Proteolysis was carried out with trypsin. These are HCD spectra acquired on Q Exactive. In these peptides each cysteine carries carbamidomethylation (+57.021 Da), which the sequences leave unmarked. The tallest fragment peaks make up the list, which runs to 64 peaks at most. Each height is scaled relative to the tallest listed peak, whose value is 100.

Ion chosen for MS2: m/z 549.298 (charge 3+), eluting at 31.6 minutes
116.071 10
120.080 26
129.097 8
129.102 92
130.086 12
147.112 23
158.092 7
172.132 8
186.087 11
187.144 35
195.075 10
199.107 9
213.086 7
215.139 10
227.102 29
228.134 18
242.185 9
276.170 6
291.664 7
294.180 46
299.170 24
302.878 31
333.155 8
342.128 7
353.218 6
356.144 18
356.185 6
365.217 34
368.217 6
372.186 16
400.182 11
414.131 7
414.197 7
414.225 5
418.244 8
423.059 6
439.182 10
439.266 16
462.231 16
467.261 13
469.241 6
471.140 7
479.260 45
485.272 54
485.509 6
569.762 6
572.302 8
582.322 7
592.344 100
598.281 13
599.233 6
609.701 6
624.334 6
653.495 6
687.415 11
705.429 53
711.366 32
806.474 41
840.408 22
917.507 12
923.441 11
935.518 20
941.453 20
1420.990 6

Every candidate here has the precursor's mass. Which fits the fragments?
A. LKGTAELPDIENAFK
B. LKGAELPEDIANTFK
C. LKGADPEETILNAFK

Candidate C: LKGADPEETILNAFK.

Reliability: 99%
Annotated peaks: immonium F 120.080, y1-H2O 129.102, y1-NH3 130.086, y1 147.112, internal-NA-CO 158.092, internal-NA 186.087, internal-TI-CO 187.144, internal-PE-CO 199.107, internal-DP 213.086, internal-TI 215.139, internal-PE 227.102, internal-LN 228.134, b2 242.185, y2-H2O 276.170, b6 2+ 291.664, y2 294.180, internal-LNA 299.170, internal-NAF 333.155, internal-DPE 342.128, y6 2+ 353.218, internal-PEE 356.144, b7 2+ 356.185, y3 365.217, internal-KGAD 372.186, y4-NH3 462.231, b5-H2O 467.261, y4 479.260, b5 485.272, y10-H2O 2+ 572.302, b6 582.322, y5 592.344, y6 705.429, b7 711.366, y7 806.474, b8 840.408, y8-H2O 917.507, b9-H2O 923.441, y8 935.518, b9 941.453